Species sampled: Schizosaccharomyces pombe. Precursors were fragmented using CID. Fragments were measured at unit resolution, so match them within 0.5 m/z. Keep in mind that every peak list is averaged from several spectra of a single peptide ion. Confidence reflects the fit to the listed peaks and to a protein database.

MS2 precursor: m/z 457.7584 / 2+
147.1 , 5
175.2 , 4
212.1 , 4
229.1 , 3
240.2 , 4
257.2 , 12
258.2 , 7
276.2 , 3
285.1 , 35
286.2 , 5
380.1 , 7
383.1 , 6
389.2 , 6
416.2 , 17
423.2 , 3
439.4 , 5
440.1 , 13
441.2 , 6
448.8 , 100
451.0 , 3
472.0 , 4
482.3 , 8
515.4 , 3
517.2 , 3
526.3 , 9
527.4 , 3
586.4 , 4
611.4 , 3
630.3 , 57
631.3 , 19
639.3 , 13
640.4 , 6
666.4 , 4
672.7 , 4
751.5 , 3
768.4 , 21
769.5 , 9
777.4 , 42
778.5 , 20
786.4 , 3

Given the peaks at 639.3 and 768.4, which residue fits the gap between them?
The observed gap, 129.1, agrees with the residue mass of glutamate (E), 129.0.

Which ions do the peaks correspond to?
147.1	y1
276.2	y2
389.2	y3
517.2	y4
630.3	y5
777.4	y6
285.1	b2
526.3	b4
639.3	b5
768.4	b6
257.2	a2
611.4	a5
448.8	p-H2O++
527.4	b4 isotope
631.3	y5 isotope
640.4	b5 isotope
769.5	b6 isotope
778.5	y6 isotope

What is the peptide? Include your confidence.
* HFLQIEK	near certain

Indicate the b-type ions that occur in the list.
b2, b4, b5 and b6.

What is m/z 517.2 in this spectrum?
At m/z 517.2 the ion is y4, which denotes the last 4 residues (QIEK), charge 1+.

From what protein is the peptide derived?
Syntaxin-like protein psy1 (psy1, Q9USH7), residues 119 to 125.

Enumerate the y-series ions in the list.
y1, y2, y3, y4, y5 and y6.